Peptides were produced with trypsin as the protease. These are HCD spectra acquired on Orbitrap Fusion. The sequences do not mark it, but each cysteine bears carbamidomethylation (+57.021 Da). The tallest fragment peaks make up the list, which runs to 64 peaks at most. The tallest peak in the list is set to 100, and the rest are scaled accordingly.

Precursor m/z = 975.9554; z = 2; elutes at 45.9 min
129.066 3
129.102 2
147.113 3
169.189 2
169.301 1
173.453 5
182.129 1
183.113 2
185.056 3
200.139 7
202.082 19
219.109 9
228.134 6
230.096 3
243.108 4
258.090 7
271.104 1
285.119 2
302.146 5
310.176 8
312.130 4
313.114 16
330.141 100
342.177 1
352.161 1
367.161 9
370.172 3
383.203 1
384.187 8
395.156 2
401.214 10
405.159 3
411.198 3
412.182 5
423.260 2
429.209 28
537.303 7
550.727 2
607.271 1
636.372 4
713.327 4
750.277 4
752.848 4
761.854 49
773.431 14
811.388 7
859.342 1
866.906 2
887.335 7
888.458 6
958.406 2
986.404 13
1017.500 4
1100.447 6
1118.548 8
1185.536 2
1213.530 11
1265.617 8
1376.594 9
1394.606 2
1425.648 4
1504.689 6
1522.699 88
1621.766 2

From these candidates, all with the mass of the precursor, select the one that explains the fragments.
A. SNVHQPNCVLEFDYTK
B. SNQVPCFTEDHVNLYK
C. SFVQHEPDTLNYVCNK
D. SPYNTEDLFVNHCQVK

(B)

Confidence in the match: 99%
Fragment matches:
mz,ion
147.113,y1
310.176,y2
423.260,y3
537.303,y4
636.372,y5
773.431,y6
888.458,y7
1017.500,y8
1118.548,y9
1265.617,y10
1425.648,y11
713.327,y11^2
1522.699,y12
761.854,y12^2
1621.766,y13
811.388,y13^2
202.082,b2
330.141,b3
429.209,b4
129.102,y1-H2O
1504.689,y12-H2O
752.848,y12-H2O^2
866.906,y14-NH3^2
185.056,b2-NH3
312.130,b3-H2O
313.114,b3-NH3
411.198,b4-H2O
412.182,b4-NH3
302.146,a3
401.214,a4
200.139,QV-CO internal
228.134,QV internal
230.096,PC-CO internal
243.108,NQ internal
258.090,PC internal
342.177,NQV internal
352.161,DHV internal
405.159,PCF internal
750.277,PCFTED internal